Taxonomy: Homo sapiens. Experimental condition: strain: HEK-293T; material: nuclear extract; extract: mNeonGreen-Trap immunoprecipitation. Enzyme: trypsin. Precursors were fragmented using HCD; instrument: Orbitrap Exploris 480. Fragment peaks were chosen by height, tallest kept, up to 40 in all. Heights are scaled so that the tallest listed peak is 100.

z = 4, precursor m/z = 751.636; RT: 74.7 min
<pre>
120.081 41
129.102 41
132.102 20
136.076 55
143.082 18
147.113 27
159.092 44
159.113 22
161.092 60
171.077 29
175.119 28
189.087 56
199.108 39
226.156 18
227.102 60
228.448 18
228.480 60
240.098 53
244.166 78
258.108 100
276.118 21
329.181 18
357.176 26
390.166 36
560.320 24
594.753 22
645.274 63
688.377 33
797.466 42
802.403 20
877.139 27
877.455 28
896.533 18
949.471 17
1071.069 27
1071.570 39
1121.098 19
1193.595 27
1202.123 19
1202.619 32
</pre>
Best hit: TSSVPEYVYNLHLVENDFVGGRSPVPK
Posterior probability: 90%
Next best: -
Chemical formula: C136H207N35O42 | Theoretical neutral mass: 3002.5138 Da | Bonds covered: 9 of 26 | Species: Homo sapiens | Precursor neutral mass: 3002.515 Da
Ion assignments:
| m/z | ion |
|---|---|
| 120.081 | immonium F |
| 129.102 | y(1)-H2O+ |
| 136.076 | immonium Y |
| 147.113 | y(1)+ |
| 161.092 | a(2)+ |
| 171.077 | b(2)-H2O+ |
| 189.087 | b(2)+ |
| 199.108 | internal PE-CO |
| 226.156 | y(2)-H2O+ |
| 227.102 | internal PE |
| 228.480 | y(6)+++ |
| 244.166 | y(2)+ |
| 258.108 | b(3)-H2O+ |
| 276.118 | b(3)+ |
| 357.176 | b(4)-H2O+ |
| 390.166 | internal PEY |
| 797.466 | y(8)+ |
| 896.533 | y(9)+ |
| 1071.069 | y(19)++ |
| 1071.570 | y(19)++ isotope |
| 1193.595 | y(21)-NH3++ |
| 1202.123 | y(21)++ |
| 1202.619 | y(21)++ isotope |